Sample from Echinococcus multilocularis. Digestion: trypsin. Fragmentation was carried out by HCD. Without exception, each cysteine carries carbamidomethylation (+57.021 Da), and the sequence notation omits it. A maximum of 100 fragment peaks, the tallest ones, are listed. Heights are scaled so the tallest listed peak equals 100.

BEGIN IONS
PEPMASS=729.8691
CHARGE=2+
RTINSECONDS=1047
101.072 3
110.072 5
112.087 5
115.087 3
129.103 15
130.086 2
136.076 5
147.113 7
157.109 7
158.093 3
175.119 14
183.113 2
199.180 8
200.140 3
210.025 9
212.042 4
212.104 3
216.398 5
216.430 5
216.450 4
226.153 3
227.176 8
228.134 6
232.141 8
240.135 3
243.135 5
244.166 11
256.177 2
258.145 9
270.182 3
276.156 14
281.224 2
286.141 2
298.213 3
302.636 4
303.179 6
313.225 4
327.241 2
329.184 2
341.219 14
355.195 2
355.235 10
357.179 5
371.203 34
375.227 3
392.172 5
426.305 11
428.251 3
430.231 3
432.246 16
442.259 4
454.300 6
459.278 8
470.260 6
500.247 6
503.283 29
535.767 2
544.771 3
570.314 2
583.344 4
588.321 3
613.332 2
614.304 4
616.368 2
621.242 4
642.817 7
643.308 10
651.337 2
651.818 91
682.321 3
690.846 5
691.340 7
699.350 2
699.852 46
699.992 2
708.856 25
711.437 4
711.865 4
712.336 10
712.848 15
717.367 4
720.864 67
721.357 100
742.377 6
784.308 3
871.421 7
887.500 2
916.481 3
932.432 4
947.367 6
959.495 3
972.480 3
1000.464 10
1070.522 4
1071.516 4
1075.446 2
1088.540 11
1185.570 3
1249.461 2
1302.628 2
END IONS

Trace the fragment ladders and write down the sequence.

The precursor, m/z 729.8691 with charge state 2+, has neutral mass 1457.724 Da.

With water plus a proton (19.018) as the starting point, the y ladder from the C-terminus reads:
y1 175.119: +156.101 = R
y2 232.141: +57.022 = G
y4 459.278: +227.137 = a mass that would fit A + R, or L/I + N, or Q + V
y5 588.321: +129.043 = E
y6 717.367: +129.046 = E
y8 959.495: +242.128 = a mass that would fit E + L/I, or K + N
y9 1088.540: +129.045 = E
y11 1302.628: +214.088 = a mass that would fit D + V
From the final y ion to the full peptide (MH+): 156.10 = R

b series, N-terminal end first, starting from the mass of a proton (1.007):
b2 256.177: +255.170 = a mass that would fit R + V
b3 371.203: +115.026 = D
b4 500.247: +129.044 = E
b5 613.332: +113.085 = L/I
b6 742.377: +129.045 = E
b7 871.421: +129.044 = E
b8 1000.464: +129.043 = E
b9 1071.516: +71.052 = A
Beyond the last b ion, up to the whole peptide (MH+, less water): 369.20 = a gap, left open

From b 256.177, y 1302.628 and the neutral mass: 99.07 = V
From b 1071.516, y 232.141 and the neutral mass: 156.08 = R

The peptide comes out as RVDELEEEARGR, calculated mass 1457.722 Da. The mass differences alone cannot distinguish L from I.

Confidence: very high, 99%
Peak annotations:
ion	m/z
immonium R-NH3	112.087
y1-H2O	157.109
y1-NH3	158.093
y1	175.119
y2	232.141
int(EL)	243.135
b2	256.177
b3	371.203
y4-NH3	442.259
y4	459.278
b4	500.247
y9-H2O 2+	535.767
y9 2+	544.771
y5-H2O	570.314
y5	588.321
b5	613.332
b10 2+	614.304
b11 2+	642.817
y11-NH3 2+	643.308
y11 2+	651.818
y6-H2O	699.350
y6	717.367
precursor-H2O 2+	720.864
precursor-NH3 2+	721.357
b6	742.377
b7	871.421
y8	959.495
b8	1000.464
y9-H2O	1070.522
b9	1071.516
y9	1088.540
y10-H2O	1185.570
y11	1302.628